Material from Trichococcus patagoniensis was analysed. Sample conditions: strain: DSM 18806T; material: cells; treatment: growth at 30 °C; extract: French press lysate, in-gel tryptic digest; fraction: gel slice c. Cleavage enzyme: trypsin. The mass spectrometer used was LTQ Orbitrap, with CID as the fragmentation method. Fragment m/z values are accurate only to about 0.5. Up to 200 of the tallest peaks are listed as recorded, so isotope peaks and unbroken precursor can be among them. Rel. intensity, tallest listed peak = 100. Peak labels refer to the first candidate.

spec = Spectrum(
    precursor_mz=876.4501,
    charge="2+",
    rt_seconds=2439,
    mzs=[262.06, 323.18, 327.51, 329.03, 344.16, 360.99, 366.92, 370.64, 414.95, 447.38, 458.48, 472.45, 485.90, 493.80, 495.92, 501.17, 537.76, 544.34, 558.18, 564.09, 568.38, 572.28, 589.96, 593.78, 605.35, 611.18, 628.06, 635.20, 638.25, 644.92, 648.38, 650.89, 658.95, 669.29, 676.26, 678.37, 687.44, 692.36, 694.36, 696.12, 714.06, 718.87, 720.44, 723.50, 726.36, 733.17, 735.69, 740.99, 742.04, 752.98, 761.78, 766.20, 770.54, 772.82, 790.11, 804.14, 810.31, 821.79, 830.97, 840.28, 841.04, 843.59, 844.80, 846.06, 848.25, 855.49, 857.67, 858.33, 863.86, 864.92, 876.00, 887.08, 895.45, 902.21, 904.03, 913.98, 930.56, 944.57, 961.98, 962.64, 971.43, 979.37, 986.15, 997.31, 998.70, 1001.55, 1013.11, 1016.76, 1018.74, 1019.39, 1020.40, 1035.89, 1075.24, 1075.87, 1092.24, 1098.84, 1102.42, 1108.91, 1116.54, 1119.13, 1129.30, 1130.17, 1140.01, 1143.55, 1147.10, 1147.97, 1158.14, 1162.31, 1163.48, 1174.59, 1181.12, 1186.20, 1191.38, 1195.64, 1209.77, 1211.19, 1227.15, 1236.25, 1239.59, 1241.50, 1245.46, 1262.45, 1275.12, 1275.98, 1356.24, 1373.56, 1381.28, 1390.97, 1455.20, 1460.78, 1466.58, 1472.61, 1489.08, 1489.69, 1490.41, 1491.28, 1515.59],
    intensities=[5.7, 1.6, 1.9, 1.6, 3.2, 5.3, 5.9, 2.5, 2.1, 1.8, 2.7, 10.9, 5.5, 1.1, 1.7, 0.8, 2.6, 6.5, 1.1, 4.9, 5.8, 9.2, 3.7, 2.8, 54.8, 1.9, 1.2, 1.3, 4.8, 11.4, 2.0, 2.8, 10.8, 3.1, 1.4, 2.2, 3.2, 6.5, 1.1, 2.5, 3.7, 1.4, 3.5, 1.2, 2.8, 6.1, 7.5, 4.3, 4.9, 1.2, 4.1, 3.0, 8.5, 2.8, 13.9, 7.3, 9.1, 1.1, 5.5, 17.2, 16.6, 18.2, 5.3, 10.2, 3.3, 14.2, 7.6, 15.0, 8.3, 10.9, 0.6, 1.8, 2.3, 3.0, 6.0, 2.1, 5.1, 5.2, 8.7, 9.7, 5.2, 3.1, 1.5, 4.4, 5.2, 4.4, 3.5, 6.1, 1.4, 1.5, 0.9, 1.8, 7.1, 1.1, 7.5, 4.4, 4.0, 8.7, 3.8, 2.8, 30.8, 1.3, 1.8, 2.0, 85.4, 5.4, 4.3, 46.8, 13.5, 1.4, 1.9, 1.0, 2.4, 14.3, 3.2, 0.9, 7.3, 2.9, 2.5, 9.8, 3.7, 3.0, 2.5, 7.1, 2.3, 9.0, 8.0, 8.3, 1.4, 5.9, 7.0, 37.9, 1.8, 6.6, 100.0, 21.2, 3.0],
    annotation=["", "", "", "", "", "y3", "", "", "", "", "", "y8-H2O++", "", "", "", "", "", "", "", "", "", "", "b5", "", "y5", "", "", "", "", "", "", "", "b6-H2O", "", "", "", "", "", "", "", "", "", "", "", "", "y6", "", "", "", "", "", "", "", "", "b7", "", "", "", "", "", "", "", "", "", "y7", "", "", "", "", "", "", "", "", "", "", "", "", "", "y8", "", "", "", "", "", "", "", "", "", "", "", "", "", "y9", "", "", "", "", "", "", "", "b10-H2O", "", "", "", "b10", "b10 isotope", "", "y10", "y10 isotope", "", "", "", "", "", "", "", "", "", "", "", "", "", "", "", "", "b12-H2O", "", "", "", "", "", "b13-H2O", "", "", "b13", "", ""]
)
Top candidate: FLSEISLNDQPFVKD
How sure: 0.99
Other candidates: nothing close
Modified residues: none
Molecular formula: C80H122N18O26
Theoretical neutral mass: 1750.8778 Da
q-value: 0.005
Organism: Trichococcus patagoniensis
Order not fixed by the main ion series: F1-I5, P11-F12, K14-D15